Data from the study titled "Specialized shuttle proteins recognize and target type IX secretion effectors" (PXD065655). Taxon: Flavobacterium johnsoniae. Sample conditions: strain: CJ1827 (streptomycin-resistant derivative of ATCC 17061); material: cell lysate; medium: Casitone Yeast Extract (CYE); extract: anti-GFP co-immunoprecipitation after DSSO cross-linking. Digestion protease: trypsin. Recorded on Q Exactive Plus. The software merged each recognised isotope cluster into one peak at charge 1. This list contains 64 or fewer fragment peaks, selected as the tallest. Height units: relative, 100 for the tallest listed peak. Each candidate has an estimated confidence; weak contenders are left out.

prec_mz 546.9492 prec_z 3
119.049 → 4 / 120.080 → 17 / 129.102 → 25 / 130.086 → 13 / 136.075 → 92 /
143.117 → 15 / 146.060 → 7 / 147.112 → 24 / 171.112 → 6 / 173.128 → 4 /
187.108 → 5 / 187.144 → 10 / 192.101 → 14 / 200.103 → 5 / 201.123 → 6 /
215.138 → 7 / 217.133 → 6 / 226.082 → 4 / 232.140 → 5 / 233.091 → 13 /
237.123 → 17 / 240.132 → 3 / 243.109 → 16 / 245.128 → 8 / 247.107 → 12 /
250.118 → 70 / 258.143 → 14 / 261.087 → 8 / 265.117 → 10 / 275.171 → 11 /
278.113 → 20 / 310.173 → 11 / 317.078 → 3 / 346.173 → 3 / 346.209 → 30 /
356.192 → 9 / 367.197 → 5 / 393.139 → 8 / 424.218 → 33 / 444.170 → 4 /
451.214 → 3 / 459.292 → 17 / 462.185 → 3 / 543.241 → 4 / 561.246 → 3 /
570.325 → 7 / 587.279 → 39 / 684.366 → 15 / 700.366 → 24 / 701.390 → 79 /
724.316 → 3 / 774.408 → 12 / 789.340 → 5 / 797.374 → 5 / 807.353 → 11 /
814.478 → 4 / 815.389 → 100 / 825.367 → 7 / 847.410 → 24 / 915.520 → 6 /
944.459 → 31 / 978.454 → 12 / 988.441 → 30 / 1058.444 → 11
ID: YTVSSGETINQIAQK (prob. 0.99)
Mods: none; Elemental formula: C70H115N19O26; Calculated mass: 1637.8261 Da; Precursor mass error: -0.2 ppm; Explained intensity: 40%; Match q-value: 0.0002; Precursor neutral mass: 1637.826 Da
Interpreted peaks: 129.102: y1-H2O; 130.086: y1-NH3; 136.075: immonium Y; 147.112: y1; 237.123: a2; 247.107: b2-H2O; 258.143: y2-NH3; 265.117: b2; 275.171: y2; 346.173: b3-H2O; 346.209: y3; 356.192: int(INQ); 451.214: b4; 459.292: y4; 570.325: y5-NH3; 684.366: y6-NH3; 701.390: y6; 724.316: b7; 807.353: b8-H2O; 814.478: y7; 825.367: b8; 915.520: y8